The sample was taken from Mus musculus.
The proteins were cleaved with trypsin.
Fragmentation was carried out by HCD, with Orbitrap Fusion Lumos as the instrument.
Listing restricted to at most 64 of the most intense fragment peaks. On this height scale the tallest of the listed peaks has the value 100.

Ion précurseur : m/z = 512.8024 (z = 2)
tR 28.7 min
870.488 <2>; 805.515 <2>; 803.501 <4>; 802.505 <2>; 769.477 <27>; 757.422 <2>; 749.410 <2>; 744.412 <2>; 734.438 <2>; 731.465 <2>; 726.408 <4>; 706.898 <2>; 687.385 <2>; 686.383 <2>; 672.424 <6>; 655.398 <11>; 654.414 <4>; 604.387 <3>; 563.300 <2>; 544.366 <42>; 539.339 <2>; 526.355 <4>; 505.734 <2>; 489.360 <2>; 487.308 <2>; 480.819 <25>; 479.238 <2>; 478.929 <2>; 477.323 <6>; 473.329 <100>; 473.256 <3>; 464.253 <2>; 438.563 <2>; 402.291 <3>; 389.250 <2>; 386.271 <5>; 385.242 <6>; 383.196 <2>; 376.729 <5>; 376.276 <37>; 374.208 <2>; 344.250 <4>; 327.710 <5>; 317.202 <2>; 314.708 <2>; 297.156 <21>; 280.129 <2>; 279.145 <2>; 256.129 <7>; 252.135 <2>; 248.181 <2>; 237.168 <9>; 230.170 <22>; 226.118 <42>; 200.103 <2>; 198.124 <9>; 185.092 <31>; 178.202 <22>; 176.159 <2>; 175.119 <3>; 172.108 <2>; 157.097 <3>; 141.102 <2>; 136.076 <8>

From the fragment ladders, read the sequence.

Taking the precursor at m/z 512.8024 with its charge of 2+, we get a neutral mass of 1023.590 Da.

The y series is read from the C-terminus and starts from water plus a proton (19.018):
y1 376.276: +357.258 = K(+229.16)
y2 473.329: +97.053 = P
y3 544.366: +71.037 = A
y4 672.424: +128.058 = Q
y5 769.477: +97.053 = P
What remains between the final y ion and the whole peptide (MH+)? 255.12 = a gap that this step does not resolve

Stepping through the b ions from the N-terminus, beginning from a proton (1.007):
b2 185.092: +184.085 = possibly P + S (order not shown)
b3 256.129: +71.037 = A

Partial sequence: <184.085>APQAPK[+229.1629].

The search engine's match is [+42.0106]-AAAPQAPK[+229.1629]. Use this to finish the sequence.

184.085 Da is [+42.0106]-AA, whose residues add up to 184.085.
Calculated mass 1023.592 Da; observed 1023.590 Da.

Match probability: 0.99
Explained peaks: a2 (157.10) | int(QA-CO) (172.11) | b2 (185.09) | int(PQ-CO) (198.12) | int(QA) (200.10) | int(PQ) (226.12) | tag ion (230.17) | b3 (256.13) | int(APQ) (297.16) | y1 (376.28) | y5-NH3++ (376.73) | y5++ (385.24) | y2 (473.33) | y3-H2O (526.36) | y3 (544.37) | y4-H2O (654.41) | y4-NH3 (655.40) | y4 (672.42) | y5 (769.48)